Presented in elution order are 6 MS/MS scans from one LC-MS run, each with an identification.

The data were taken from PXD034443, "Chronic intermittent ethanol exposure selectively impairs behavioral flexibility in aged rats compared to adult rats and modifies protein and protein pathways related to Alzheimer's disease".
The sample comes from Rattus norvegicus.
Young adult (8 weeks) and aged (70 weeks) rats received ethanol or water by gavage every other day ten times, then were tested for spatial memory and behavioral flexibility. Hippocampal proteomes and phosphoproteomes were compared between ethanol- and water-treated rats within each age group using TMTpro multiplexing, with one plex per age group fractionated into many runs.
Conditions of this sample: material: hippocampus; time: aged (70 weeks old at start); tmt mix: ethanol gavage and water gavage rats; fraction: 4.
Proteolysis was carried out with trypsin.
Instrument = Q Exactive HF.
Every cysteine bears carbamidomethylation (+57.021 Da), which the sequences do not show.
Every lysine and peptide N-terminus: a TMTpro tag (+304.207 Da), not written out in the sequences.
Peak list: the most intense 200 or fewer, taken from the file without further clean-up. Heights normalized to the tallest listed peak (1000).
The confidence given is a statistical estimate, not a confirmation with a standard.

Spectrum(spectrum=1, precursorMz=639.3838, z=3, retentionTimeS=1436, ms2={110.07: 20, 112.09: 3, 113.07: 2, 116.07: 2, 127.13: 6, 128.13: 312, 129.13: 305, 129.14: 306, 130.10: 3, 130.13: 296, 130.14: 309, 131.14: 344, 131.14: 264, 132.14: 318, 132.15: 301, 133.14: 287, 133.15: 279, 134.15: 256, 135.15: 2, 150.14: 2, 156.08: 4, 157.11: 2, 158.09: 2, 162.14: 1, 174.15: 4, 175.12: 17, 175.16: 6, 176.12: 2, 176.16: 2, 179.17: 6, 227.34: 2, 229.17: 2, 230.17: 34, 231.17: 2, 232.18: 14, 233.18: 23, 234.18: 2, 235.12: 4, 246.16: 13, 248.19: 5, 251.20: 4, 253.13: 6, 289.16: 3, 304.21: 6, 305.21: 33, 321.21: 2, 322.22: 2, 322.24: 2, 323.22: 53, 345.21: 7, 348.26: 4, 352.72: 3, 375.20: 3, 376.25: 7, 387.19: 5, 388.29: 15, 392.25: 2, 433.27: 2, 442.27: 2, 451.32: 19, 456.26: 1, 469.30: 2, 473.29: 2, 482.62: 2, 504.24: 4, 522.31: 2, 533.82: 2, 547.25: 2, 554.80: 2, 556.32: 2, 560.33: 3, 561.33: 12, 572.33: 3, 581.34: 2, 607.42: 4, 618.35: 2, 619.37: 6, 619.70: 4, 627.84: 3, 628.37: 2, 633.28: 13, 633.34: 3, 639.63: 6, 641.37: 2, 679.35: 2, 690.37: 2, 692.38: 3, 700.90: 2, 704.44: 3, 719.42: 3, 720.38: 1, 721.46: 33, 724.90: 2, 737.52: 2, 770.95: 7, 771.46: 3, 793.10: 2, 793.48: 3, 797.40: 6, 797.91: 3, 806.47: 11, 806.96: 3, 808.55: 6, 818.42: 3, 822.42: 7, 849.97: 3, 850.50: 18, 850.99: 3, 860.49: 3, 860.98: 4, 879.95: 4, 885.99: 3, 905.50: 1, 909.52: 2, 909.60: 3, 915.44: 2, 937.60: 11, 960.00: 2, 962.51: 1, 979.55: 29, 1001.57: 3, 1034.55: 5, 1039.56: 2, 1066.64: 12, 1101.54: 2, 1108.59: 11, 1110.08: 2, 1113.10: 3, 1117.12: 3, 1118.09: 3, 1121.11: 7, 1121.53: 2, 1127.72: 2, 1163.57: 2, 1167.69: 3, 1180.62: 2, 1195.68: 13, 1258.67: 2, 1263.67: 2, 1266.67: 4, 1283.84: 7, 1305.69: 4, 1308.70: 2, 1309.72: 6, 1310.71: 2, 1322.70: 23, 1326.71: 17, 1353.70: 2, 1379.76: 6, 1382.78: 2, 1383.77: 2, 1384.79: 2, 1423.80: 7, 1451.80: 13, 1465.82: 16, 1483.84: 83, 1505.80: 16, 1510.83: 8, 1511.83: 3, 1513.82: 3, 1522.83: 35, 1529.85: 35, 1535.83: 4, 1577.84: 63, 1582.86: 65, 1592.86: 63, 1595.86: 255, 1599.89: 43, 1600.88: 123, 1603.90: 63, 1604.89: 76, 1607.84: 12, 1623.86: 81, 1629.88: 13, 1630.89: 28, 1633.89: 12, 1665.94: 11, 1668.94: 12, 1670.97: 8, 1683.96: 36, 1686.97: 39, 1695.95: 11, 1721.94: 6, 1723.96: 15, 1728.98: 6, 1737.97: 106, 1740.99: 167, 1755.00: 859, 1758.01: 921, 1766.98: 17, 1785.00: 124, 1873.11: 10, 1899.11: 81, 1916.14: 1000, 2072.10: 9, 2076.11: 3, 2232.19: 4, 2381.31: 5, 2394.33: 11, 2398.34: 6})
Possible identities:
  AKEEENRK | very likely, 90%
Modified residues: only the fixed ones; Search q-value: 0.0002
Peaks accounted for: {"451.32": "y(1)", "607.42": "y(2)", "304.21": "y(2)^2+", "721.46": "y(3)", "850.50": "y(4)", "979.55": "y(5)", "1108.59": "y(6)", "554.80": "y(6)^2+", "770.95": "y(7)^2+", "376.25": "b(1)", "808.55": "b(2)", "937.60": "b(3)", "469.30": "b(3)^2+", "1066.64": "b(4)", "533.82": "b(4)^2+", "1195.68": "b(5)", "1309.72": "b(6)", "1465.82": "b(7)", "704.44": "y(3)-17", "352.72": "y(3)-17^2+", "962.51": "y(5)-17", "724.90": "b(7)-17^2+", "348.26": "a(1)", "909.60": "a(3)", "1167.69": "a(5)", "1916.14": "precursor", "112.09": "Imm-R-17", "305.21": "intact tag", "127.13": "reporter", "128.13": "reporter", "129.13": "reporter", "129.14": "reporter", "130.13": "reporter", "130.14": "reporter", "131.14": "reporter", "131.14": "reporter", "132.14": "reporter", "132.15": "reporter", "133.14": "reporter", "133.15": "reporter", "134.15": "reporter", "135.15": "reporter"}

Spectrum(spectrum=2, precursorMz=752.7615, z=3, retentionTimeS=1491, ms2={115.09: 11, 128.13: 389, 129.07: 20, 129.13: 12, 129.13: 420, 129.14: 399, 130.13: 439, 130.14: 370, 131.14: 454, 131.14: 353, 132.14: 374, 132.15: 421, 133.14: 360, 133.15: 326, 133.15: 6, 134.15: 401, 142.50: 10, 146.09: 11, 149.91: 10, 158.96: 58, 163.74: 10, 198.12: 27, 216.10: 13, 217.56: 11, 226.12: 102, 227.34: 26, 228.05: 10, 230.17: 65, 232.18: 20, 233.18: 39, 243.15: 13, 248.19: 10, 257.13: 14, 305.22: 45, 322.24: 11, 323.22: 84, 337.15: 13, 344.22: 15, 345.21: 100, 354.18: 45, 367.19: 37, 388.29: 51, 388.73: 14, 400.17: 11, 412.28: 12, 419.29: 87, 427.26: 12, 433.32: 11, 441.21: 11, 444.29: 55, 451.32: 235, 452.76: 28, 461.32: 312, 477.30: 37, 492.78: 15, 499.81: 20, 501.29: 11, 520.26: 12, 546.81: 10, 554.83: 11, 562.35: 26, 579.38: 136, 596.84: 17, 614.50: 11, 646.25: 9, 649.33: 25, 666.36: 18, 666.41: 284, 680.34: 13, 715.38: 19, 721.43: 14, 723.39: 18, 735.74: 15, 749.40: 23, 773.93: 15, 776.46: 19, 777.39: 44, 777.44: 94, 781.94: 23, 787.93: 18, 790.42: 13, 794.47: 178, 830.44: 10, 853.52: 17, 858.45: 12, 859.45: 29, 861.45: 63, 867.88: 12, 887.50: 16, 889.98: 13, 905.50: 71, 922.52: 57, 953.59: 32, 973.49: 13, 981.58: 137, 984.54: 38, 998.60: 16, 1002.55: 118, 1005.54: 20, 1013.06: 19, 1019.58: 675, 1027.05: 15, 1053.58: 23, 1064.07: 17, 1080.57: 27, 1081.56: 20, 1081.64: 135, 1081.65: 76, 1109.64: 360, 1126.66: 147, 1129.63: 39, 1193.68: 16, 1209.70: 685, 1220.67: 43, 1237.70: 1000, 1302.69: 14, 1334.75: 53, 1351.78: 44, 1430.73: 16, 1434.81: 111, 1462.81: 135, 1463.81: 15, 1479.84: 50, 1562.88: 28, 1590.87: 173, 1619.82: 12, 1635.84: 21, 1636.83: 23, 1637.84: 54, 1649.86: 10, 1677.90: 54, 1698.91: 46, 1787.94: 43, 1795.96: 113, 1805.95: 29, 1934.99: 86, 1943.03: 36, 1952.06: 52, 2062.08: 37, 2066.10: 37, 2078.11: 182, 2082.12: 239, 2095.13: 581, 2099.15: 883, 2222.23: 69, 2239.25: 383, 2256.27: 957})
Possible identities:
  RPPPTQQQPQQSQK | near certain, 99%
Modified residues: only the fixed ones; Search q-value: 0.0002
Peaks accounted for: {"451.32": "y(1)", "579.38": "y(2)", "666.41": "y(3)", "794.47": "y(4)", "922.52": "y(5)", "1019.58": "y(6)", "1698.91": "y(12)", "1795.96": "y(13)", "461.32": "b(1)", "853.52": "b(5)", "427.26": "b(5)^2+", "981.58": "b(6)", "1109.64": "b(7)", "1237.70": "b(8)", "1334.75": "b(9)", "1462.81": "b(10)", "1590.87": "b(11)", "1677.90": "b(12)", "1805.95": "b(13)", "562.35": "y(2)-17", "776.46": "y(4)-18", "777.44": "y(4)-17", "388.73": "y(4)-18^2+", "905.50": "y(5)-17", "452.76": "y(5)-18^2+", "1002.55": "y(6)-17", "501.29": "y(6)-18^2+", "1129.63": "y(7)-18", "889.98": "y(13)-17^2+", "546.81": "b(7)-17^2+", "1220.67": "b(8)-17", "723.39": "b(10)-17^2+", "1787.94": "b(13)-18", "433.32": "a(1)", "953.59": "a(6)", "1081.64": "a(7)", "1209.70": "a(8)", "1434.81": "a(10)", "1562.88": "a(11)", "2256.27": "precursor", "198.12": "internal-QP-28", "216.10": "internal-QS", "226.12": "internal-QP", "257.13": "internal-QQ", "354.18": "internal-QQP", "441.21": "internal-PQQS", "649.33": "internal-PPPTQQ", "680.34": "internal-PPTQQQ", "305.22": "intact tag", "128.13": "reporter", "129.13": "reporter", "129.13": "reporter", "129.14": "reporter", "130.13": "reporter", "130.14": "reporter", "131.14": "reporter", "131.14": "reporter", "132.14": "reporter", "132.15": "reporter", "133.14": "reporter", "133.15": "reporter", "133.15": "reporter", "134.15": "reporter", "1463.81": "b(10) iso1"}

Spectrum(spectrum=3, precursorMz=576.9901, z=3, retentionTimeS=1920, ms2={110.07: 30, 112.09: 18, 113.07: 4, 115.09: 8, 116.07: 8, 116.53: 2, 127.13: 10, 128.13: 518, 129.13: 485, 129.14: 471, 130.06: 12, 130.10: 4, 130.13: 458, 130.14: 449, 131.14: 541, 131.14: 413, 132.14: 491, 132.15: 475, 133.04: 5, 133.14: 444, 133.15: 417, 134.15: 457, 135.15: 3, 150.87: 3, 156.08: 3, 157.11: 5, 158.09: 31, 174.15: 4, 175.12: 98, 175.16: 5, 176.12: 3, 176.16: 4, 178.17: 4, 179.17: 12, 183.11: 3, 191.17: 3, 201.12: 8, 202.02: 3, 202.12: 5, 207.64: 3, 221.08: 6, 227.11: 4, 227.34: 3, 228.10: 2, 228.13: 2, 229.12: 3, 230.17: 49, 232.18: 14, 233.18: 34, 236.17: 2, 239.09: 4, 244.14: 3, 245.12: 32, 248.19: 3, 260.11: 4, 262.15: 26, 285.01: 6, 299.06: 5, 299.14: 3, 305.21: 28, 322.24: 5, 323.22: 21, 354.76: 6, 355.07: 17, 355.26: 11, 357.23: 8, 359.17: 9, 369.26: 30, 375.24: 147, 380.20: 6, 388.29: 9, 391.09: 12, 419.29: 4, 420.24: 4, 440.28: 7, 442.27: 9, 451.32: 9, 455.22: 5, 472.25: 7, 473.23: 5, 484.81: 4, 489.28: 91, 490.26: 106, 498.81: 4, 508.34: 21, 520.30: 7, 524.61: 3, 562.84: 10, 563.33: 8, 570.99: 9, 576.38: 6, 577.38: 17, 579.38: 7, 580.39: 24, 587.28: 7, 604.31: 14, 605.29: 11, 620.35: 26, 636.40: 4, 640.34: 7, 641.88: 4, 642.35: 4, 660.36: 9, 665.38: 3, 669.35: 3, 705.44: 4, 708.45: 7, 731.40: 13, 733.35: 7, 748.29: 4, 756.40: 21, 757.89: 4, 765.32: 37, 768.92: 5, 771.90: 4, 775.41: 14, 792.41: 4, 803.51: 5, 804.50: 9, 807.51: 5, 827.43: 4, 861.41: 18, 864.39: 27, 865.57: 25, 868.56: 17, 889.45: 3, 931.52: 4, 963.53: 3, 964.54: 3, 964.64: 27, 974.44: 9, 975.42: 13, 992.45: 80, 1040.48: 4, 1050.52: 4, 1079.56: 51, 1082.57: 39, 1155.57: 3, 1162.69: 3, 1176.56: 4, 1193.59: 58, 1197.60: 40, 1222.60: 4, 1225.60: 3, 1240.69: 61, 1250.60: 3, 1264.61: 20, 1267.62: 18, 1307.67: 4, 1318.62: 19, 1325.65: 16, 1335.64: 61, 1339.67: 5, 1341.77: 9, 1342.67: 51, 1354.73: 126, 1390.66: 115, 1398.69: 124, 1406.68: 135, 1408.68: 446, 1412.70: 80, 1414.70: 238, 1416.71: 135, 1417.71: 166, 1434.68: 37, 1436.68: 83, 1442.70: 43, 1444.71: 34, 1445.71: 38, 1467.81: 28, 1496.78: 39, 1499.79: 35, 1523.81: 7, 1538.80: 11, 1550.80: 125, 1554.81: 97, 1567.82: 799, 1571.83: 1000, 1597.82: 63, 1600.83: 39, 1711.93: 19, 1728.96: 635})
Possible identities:
  KQVCDDISR | very likely, 90%
Modified residues: only the fixed ones; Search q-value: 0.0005
Peaks accounted for: {"175.12": "y(1)", "262.15": "y(2)", "375.24": "y(3)", "490.26": "y(4)", "605.29": "y(5)", "765.32": "y(6)", "864.39": "y(7)", "992.45": "y(8)", "369.26": "b(1)^2+", "865.57": "b(2)", "964.64": "b(3)", "562.84": "b(4)^2+", "620.35": "b(5)^2+", "1354.73": "b(6)", "1467.81": "b(7)", "157.11": "y(1)-18", "158.09": "y(1)-17", "244.14": "y(2)-18", "245.12": "y(2)-17", "357.23": "y(3)-18", "472.25": "y(4)-18", "473.23": "y(4)-17", "587.28": "y(5)-18", "748.29": "y(6)-17", "974.44": "y(8)-18", "975.42": "y(8)-17", "669.35": "b(6)-17^2+", "768.92": "b(8)-18^2+", "570.99": "precursor-18^3+", "1728.96": "precursor", "112.09": "Imm-R-17", "133.04": "Imm-C(cam)", "305.21": "intact tag", "127.13": "reporter", "128.13": "reporter", "129.13": "reporter", "129.14": "reporter", "130.13": "reporter", "130.14": "reporter", "131.14": "reporter", "131.14": "reporter", "132.14": "reporter", "132.15": "reporter", "133.14": "reporter", "133.15": "reporter", "134.15": "reporter", "135.15": "reporter", "176.12": "y(1) iso1"}

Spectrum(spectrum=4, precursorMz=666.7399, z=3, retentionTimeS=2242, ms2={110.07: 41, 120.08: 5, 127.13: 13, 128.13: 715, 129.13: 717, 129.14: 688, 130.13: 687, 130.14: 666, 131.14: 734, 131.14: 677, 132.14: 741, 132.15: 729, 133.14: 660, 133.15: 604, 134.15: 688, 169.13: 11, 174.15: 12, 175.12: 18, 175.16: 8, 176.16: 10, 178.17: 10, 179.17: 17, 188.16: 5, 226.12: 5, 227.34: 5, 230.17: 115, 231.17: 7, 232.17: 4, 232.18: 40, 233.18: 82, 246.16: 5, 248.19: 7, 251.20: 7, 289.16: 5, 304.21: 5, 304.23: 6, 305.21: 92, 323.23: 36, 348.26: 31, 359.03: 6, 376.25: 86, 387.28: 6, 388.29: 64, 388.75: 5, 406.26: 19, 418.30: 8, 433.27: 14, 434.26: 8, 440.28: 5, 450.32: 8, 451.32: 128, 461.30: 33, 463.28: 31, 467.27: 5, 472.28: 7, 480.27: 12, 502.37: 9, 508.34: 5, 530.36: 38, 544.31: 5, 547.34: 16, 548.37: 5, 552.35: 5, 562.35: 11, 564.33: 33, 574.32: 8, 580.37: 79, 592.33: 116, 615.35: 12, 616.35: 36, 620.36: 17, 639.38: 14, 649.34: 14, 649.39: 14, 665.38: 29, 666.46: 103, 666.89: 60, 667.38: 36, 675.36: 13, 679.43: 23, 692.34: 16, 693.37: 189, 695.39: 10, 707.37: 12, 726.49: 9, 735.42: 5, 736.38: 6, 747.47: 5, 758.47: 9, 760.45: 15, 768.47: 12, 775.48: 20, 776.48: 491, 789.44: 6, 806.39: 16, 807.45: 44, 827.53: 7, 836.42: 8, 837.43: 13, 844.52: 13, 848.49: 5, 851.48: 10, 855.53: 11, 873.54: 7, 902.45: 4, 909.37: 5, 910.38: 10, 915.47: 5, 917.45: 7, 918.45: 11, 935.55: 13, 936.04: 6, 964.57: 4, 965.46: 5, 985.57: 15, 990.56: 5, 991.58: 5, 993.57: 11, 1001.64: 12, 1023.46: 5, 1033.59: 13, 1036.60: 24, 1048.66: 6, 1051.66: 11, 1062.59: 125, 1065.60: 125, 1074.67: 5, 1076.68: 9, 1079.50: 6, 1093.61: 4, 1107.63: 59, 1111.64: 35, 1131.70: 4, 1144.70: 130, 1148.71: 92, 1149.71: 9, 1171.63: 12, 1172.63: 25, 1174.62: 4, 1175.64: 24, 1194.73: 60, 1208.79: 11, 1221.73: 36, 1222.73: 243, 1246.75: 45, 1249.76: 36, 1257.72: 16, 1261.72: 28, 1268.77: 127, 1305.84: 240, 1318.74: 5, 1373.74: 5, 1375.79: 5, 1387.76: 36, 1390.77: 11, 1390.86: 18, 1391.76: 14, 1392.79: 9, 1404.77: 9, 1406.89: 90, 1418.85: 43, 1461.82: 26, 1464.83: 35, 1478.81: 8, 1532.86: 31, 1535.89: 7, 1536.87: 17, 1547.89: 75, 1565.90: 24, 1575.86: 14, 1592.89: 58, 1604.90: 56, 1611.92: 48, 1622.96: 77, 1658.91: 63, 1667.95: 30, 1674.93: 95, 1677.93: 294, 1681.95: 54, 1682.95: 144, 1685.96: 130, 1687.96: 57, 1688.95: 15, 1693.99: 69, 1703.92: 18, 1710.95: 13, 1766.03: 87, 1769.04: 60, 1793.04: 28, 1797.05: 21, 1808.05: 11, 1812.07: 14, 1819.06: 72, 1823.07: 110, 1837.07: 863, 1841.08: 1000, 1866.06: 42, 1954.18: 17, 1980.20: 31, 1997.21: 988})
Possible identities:
  ASETPKPVEK | near certain, 99%
Modified residues: only the fixed ones; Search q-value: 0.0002
Peaks accounted for: {"451.32": "y(1)", "580.37": "y(2)", "679.43": "y(3)", "776.48": "y(4)", "388.75": "y(4)^2+", "1208.79": "y(5)", "1305.84": "y(6)", "1406.89": "y(7)", "768.47": "y(8)^2+", "1622.96": "y(9)", "376.25": "b(1)", "463.28": "b(2)", "592.33": "b(3)", "693.37": "b(4)", "1222.73": "b(6)", "1418.85": "b(8)", "1547.89": "b(9)", "562.35": "y(2)-18", "758.47": "y(4)-18", "574.32": "b(3)-18", "675.36": "b(4)-18", "348.26": "a(1)", "564.33": "a(3)", "665.38": "a(4)", "1194.73": "a(6)", "1390.86": "a(8)", "726.49": "internal-PKPV", "760.45": "internal-ETPK", "855.53": "internal-PKPVE", "305.21": "intact tag", "127.13": "reporter", "128.13": "reporter", "129.13": "reporter", "129.14": "reporter", "130.13": "reporter", "130.14": "reporter", "131.14": "reporter", "131.14": "reporter", "132.14": "reporter", "132.15": "reporter", "133.14": "reporter", "133.15": "reporter", "134.15": "reporter"}

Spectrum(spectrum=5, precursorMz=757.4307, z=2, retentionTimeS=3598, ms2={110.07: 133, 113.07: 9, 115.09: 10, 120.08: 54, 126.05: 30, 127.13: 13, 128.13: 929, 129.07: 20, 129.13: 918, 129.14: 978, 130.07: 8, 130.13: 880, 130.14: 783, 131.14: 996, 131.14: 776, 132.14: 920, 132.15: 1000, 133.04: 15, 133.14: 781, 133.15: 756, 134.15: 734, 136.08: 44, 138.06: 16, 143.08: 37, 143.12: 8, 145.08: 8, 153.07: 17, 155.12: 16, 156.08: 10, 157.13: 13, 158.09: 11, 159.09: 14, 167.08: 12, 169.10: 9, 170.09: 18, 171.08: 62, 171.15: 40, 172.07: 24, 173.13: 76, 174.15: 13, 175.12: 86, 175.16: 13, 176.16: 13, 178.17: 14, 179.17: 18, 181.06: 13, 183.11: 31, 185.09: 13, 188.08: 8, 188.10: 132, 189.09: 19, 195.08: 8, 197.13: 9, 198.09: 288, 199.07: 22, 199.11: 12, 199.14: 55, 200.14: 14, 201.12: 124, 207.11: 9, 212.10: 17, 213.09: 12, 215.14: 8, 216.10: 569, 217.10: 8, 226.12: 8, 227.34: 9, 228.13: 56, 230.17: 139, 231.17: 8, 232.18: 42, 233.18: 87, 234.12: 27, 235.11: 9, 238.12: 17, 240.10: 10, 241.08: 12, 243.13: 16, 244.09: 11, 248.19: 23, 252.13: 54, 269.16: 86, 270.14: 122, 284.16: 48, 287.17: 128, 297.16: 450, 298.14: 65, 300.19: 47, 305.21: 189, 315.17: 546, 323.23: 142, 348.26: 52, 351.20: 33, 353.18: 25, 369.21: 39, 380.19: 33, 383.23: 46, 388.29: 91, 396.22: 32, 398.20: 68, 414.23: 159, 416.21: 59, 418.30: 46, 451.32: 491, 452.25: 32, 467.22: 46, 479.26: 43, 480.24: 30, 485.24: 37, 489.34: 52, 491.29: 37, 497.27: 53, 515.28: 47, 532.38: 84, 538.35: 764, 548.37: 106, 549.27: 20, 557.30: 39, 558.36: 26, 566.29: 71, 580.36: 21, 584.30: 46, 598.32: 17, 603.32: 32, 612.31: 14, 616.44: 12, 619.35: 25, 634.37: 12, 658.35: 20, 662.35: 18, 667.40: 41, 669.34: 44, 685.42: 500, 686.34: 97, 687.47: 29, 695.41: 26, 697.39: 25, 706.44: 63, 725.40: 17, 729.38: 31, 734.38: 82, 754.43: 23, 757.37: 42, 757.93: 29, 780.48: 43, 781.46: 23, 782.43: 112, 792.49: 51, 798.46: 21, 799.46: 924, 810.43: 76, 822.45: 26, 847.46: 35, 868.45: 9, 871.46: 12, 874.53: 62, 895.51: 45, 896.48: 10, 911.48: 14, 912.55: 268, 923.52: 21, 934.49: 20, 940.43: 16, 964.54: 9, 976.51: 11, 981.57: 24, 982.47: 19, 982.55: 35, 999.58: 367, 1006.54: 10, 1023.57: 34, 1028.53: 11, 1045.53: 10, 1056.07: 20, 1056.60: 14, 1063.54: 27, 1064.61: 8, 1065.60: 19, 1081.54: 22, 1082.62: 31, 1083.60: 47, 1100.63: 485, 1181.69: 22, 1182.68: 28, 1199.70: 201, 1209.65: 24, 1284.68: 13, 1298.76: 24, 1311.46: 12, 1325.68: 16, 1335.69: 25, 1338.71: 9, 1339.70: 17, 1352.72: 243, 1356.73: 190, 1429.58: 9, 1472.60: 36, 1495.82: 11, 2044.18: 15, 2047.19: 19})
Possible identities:
  WQDLSEK | very likely, 85%
Modified residues: only the fixed ones; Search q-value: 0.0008
Peaks accounted for: {"451.32": "y(1)", "580.36": "y(2)", "667.40": "y(3)", "780.48": "y(4)", "895.51": "y(5)", "1023.57": "y(6)", "491.29": "b(1)", "619.35": "b(2)", "734.38": "b(3)", "847.46": "b(4)", "934.49": "b(5)", "1063.54": "b(6)", "1006.54": "y(6)-17", "1045.53": "b(6)-18", "159.09": "Imm-W", "305.21": "intact tag", "127.13": "reporter", "128.13": "reporter", "129.13": "reporter", "129.14": "reporter", "130.13": "reporter", "130.14": "reporter", "131.14": "reporter", "131.14": "reporter", "132.14": "reporter", "132.15": "reporter", "133.14": "reporter", "133.15": "reporter", "134.15": "reporter"}

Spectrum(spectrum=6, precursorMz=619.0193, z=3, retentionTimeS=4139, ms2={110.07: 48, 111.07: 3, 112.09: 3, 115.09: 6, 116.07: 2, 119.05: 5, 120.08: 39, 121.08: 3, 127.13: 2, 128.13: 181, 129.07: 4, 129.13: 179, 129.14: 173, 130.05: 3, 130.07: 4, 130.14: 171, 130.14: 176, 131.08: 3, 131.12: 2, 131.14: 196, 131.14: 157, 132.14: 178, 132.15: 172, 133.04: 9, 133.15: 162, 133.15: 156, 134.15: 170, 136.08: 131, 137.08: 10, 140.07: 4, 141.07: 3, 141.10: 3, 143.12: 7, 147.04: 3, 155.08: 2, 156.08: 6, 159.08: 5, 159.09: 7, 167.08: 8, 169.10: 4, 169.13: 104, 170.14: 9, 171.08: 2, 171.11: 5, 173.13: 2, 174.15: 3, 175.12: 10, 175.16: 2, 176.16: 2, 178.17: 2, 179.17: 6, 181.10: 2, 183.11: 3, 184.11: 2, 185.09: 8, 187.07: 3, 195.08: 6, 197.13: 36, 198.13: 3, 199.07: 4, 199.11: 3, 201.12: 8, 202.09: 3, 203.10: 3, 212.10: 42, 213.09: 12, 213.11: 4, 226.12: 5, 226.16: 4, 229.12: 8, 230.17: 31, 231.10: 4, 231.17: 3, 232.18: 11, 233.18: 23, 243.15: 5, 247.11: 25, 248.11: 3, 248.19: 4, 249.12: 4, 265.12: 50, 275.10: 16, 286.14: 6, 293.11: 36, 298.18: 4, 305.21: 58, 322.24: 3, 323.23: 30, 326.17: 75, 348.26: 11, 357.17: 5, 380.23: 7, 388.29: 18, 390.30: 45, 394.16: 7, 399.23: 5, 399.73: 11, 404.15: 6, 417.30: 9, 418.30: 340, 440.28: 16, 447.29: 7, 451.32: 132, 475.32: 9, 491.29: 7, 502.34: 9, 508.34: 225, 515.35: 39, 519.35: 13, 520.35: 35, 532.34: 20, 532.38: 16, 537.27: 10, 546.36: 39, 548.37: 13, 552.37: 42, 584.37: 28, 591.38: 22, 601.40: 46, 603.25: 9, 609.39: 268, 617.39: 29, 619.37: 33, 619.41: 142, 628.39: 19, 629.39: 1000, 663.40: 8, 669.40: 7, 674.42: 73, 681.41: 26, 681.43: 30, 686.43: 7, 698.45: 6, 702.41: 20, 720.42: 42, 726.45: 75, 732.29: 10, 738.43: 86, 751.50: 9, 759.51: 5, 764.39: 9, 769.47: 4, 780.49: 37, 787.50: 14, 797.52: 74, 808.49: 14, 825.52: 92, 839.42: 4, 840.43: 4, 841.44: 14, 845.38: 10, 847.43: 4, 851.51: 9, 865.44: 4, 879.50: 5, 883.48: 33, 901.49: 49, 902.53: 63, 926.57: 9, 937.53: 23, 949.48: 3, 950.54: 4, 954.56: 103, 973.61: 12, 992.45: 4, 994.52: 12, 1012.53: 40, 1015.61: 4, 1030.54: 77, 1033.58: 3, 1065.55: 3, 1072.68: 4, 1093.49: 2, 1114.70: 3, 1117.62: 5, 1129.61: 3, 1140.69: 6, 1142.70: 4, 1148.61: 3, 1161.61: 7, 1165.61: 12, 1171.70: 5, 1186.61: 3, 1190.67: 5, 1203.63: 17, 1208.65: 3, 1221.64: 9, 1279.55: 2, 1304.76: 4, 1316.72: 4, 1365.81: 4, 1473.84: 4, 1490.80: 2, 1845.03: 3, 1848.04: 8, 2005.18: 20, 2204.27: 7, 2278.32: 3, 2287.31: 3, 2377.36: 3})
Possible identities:
  LPNPVEYETGK | near certain, 99%
Modified residues: only the fixed ones; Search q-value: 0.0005
Peaks accounted for: {"451.32": "y(1)", "226.16": "y(1)^2+", "508.34": "y(2)", "609.39": "y(3)", "738.43": "y(4)", "901.49": "y(5)", "1030.54": "y(6)", "1129.61": "y(7)", "418.30": "b(1)", "515.35": "b(2)", "629.39": "b(3)", "726.45": "b(4)", "825.52": "b(5)", "954.56": "b(6)", "1117.62": "b(7)", "591.38": "y(3)-18", "720.42": "y(4)-18", "883.48": "y(5)-18", "1012.53": "y(6)-18", "1208.65": "y(8)-18", "808.49": "b(5)-17", "937.53": "b(6)-17", "390.30": "a(1)", "601.40": "a(3)", "698.45": "a(4)", "797.52": "a(5)", "926.57": "a(6)", "131.08": "internal-TG-28", "141.07": "internal-TG-18", "159.08": "internal-TG", "169.13": "internal-PV-28", "184.11": "internal-PN-28", "197.13": "internal-PV", "201.12": "internal-VE-28", "203.10": "internal-ET-28", "212.10": "internal-PN", "213.09": "internal-ET-18", "229.12": "internal-VE", "231.10": "internal-ET", "265.12": "internal-EY-28", "275.10": "internal-EY-18", "293.11": "internal-EY", "326.17": "internal-PVE", "394.16": "internal-YET", "537.27": "internal-PNPVE", "136.08": "Imm-Y", "305.21": "intact tag", "127.13": "reporter", "128.13": "reporter", "129.13": "reporter", "129.14": "reporter", "130.14": "reporter", "130.14": "reporter", "131.14": "reporter", "131.14": "reporter", "132.14": "reporter", "132.15": "reporter", "133.15": "reporter", "133.15": "reporter", "134.15": "reporter", "137.08": "Imm-Y iso1", "170.14": "internal-PV-28 iso1", "198.13": "internal-PV iso1", "213.11": "internal-PN iso1"}